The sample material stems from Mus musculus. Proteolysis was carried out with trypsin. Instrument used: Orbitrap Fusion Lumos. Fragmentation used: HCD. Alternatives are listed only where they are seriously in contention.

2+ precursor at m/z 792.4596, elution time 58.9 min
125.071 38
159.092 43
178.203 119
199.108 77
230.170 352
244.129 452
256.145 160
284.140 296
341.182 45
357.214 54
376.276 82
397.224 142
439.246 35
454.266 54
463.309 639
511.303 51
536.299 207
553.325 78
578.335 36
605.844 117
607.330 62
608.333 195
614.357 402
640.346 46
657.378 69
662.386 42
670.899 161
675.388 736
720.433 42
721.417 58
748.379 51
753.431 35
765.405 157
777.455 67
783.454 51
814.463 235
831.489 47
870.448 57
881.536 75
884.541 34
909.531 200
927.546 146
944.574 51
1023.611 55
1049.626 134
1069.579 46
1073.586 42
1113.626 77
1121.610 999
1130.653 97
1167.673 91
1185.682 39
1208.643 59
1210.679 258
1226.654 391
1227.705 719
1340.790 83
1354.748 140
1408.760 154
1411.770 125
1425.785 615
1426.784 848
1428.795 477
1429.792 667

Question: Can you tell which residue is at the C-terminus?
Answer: The residue is lysine (K).

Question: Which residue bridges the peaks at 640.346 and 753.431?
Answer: Here the gap is 113.085, a match for leucine or isoleucine (L/I) with its residue mass of 113.084.

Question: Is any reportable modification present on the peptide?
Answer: Yes. Mods: a TMT 6/10/11-plex tag on K12.

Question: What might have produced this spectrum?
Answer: {"SGVLPWLRPDSK[TMT6plex]": "very strong"}

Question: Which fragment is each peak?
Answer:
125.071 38 unassigned
159.092 43 imm(W)
178.203 119 unassigned
199.108 77 unassigned
230.170 352 intact tag
244.129 452 b3
256.145 160 internal-PW-CO
284.140 296 internal-PW
341.182 45 unassigned
357.214 54 b4
376.276 82 y1
397.224 142 internal-LPW
439.246 35 unassigned
454.266 54 b5
463.309 639 y2
511.303 51 unassigned
536.299 207 unassigned
553.325 78 internal-PWLR
578.335 36 y3
605.844 117 y8-NH3 2+
607.330 62 unassigned
608.333 195 unassigned
614.357 402 y8 2+
640.346 46 b6
657.378 69 y4-H2O
662.386 42 y9-NH3 2+
670.899 161 y9 2+
675.388 736 y4
720.433 42 y10 2+
721.417 58 unassigned
748.379 51 unassigned
753.431 35 b7
765.405 157 internal-PWLRPD
777.455 67 unassigned
783.454 51 prec-H2O 2+
814.463 235 y5-NH3
831.489 47 y5
870.448 57 unassigned
881.536 75 a8
884.541 34 unassigned
909.531 200 b8
927.546 146 y6-NH3
944.574 51 y6
1023.611 55 unassigned
1049.626 134 unassigned
1069.579 46 unassigned
1073.586 42 unassigned
1113.626 77 y7-NH3
1121.610 999 b10
1130.653 97 y7
1167.673 91 unassigned
1185.682 39 unassigned
1208.643 59 b11
1210.679 258 y8-NH3
1226.654 391 unassigned
1227.705 719 y8
1340.790 83 y9
1354.748 140 unassigned
1408.760 154 unassigned
1411.770 125 unassigned
1425.785 615 unassigned
1426.784 848 unassigned
1428.795 477 unassigned
1429.792 667 unassigned

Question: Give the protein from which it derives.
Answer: S-adenosylmethionine synthase isoform type-1 (Mat1a, Q91X83), residues 171 to 182.

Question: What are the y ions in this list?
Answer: y1, y2, y3, y4, y5, y6, y7, y8, y9 and y10.

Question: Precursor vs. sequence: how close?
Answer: The computed m/z is 792.4590; the error is therefore +0.8 ppm.

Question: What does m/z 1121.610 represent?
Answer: m/z 1121.610 = b10; the first 10 residues (SGVLPWLRPD), charge 1+.